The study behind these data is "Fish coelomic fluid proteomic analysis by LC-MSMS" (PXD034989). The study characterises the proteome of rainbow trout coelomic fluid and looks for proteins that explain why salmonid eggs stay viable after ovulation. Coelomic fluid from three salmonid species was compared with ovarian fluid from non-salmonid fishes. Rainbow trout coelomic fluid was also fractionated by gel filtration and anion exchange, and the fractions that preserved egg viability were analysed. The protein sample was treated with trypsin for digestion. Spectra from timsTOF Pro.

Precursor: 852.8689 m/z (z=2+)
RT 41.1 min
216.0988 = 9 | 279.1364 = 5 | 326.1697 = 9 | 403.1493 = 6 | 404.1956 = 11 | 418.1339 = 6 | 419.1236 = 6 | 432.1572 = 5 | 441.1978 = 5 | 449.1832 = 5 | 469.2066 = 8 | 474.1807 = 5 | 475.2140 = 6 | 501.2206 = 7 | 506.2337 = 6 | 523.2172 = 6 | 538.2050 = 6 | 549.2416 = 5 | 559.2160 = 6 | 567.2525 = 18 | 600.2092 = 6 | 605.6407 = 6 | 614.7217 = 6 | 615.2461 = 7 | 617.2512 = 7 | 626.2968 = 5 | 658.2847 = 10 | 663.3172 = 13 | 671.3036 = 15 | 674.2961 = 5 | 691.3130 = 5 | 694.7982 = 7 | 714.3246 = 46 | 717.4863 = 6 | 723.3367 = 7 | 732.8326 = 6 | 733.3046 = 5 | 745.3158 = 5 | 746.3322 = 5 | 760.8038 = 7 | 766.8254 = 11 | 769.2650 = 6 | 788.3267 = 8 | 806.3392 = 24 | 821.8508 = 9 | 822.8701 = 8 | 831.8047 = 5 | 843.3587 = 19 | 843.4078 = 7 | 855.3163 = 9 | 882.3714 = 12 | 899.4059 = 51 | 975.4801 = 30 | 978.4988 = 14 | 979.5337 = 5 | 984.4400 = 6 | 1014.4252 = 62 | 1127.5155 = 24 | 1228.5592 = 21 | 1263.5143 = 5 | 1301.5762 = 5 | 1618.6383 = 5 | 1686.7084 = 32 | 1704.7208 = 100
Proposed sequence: TAGSC[Carbamidomethyl]TLDGQFYNDR - near certain, 99%
PTMs: carbamidomethylation on C5
Monoisotopic mass: 1703.7209 Da
Error: +1.3 ppm
Bond coverage: 9 of 14
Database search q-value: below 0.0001
Precursor neutral mass: 1703.723 Da
Order not shown by the fragments: T1-A2, G3-S4, G9-Q10, N13-R15
Fragment annotation: 216.0988 is int. AGS, 404.1956 is y(3), 441.1978 is y(7)-H2O²⁺, 549.2416 is y(4)-H2O, 567.2525 is y(4), 663.3172 is a(7), 691.3130 is b(7), 694.7982 is y(11)²⁺, 714.3246 is y(5), 766.8254 is y(13)²⁺, 788.3267 is b(8)-H2O, 806.3392 is b(8), 882.3714 is y(7)-NH3, 899.4059 is y(7), 1014.4252 is y(8), 1127.5155 is y(9), 1228.5592 is y(10)